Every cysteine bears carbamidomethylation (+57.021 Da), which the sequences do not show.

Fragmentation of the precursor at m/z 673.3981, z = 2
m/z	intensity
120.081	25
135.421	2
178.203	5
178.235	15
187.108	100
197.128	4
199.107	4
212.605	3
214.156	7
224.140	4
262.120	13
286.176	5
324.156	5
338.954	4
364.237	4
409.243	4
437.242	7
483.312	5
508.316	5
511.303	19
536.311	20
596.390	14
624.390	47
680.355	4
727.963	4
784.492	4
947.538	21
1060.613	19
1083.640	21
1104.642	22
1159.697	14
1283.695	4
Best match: IFLHLPPEIVPA - probable, 85%
Calculated mass: 1344.7806 Da
Backbone bonds with an ion: 5 of 11
Marked peaks:
* 187.108 = y2
* 286.176 = y3
* 511.303 = b4
* 624.390 = b5
* 947.538 = b8
* 1060.613 = b9
* 1159.697 = b10
* 483.312 = a4
* 596.390 = a5
* 197.128 = VP internal
* 324.156 = PPE internal
* 364.237 = LHL internal
* 437.242 = LPPE internal
* 536.311 = PPEIV internal
* 120.081 = immonium F

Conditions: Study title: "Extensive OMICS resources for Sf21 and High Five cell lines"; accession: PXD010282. Species listed for the study: Spodoptera frugiperda and Trichoplusia ni. The sample: strain: High Five; material: cells; extract: tryptic peptides, high pH reversed-phase prefractionated; method: MaxQuant Andromeda peak list, HCD FTMS. Digestion was done with trypsin. Fragment peaks have been charge-reduced to 1+ wherever their charge could be determined.